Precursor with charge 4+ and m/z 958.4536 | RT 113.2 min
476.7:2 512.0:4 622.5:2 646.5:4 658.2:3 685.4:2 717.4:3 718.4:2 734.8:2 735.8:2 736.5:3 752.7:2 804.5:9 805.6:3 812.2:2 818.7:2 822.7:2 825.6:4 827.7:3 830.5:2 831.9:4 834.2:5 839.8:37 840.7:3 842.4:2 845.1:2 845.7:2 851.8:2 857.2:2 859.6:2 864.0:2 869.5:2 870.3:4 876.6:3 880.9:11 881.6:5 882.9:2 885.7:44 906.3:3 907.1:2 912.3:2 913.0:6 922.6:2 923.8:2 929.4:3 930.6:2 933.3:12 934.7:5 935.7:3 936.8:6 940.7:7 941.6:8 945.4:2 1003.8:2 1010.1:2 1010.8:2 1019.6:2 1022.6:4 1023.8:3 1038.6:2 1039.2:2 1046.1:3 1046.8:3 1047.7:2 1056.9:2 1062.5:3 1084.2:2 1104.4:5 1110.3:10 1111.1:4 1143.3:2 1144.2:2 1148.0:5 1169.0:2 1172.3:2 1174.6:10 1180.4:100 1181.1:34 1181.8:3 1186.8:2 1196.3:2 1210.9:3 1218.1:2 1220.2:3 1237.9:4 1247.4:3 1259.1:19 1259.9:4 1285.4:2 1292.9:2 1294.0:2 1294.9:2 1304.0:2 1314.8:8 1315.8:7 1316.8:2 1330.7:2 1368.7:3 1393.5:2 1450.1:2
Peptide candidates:
- YEPLSQGFLHAAPPDIYRN[Deamidated]PDDADTLESANEIDR, 0.50
- YEPLSQGFLHAAPPDIYRNPDDADTLESANEIDR isolated at M+1, 0.30
A deamidated peptide is hard to tell from a heavier isotope of the unmodified one.
Fragment annotation (first sequence): 646.5 (y5); 717.4 (y6); 804.5 (y7); 805.6 (y7 13C); 839.8 (y22^3); 1110.3 (y30^3); 1174.6 (y32-H2O^3 or y32-NH3^3); 1180.4 (y32^3); 1259.1 (y22^2); 1285.4 (b23^2); 1314.8 (b12)

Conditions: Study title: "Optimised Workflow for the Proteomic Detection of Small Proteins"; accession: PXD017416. The origin of the sample is Bacillus subtilis subsp. subtilis str. 168. Sample details: strain: 168 trp+; material: cells; extract: trypsin digest; method: LTQ Orbitrap Elite, CID. Digestion: trypsin. Fragmentation: CID. Fragment tolerance: 0.5 m/z.